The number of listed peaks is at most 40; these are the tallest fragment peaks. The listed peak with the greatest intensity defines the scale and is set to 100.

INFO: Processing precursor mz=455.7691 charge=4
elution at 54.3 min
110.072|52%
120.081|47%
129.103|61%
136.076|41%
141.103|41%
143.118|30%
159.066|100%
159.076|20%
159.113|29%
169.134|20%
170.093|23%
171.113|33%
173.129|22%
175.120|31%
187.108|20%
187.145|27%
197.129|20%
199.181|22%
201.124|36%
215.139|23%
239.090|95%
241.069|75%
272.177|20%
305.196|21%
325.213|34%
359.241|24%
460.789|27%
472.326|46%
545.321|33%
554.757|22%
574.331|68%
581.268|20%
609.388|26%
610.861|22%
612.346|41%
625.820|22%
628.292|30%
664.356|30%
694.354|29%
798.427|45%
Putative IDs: {"VSAVDKKGDTPLHIAIR": "99%"}
Monoisotopic mass: 1819.0316 Da
Precursor error: +8.6 ppm
Protein's organism: Homo sapiens
Precursor neutral mass: 1819.047 Da
Order not shown by the fragments: A3-K6, K7-D9, T10-L12, A15-I16
Peak identities:
110.072|52% [imm H]
120.081|47% [?]
129.103|61% [?]
136.076|41% [?]
141.103|41% [?]
143.118|30% [?]
159.066|100% [?]
159.076|20% [?]
159.113|29% [a2]
169.134|20% [?]
170.093|23% [?]
171.113|33% [?]
173.129|22% [?]
175.120|31% [y1]
187.108|20% [b2]
187.145|27% [?]
197.129|20% [?]
199.181|22% [?]
201.124|36% [?]
215.139|23% [?]
239.090|95% [?]
241.069|75% [?]
272.177|20% [?]
305.196|21% [y5^2]
325.213|34% [?]
359.241|24% [y3]
460.789|27% [y8^2]
472.326|46% [y4]
545.321|33% [y15^3]
554.757|22% [?]
574.331|68% [y16^3]
581.268|20% [?]
609.388|26% [y5]
610.861|22% [y11^2]
612.346|41% [?]
625.820|22% [?]
628.292|30% [?]
664.356|30% [?]
694.354|29% [?]
798.427|45% [?]

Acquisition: In terms of species, the sample is from Homo sapiens. Triple SILAC (Lys0/Arg0, Lys4/Arg6, Lys8/Arg10) labelling; phosphopeptides enriched by SCX fractionation with TiO2 or by phosphotyrosine immunoprecipitation; proteome fractionated into 10 fractions; TrkA interactome pull-down; LC-MS/MS on Q Exactive. The protease used was trypsin. Precursor fragmentation: HCD.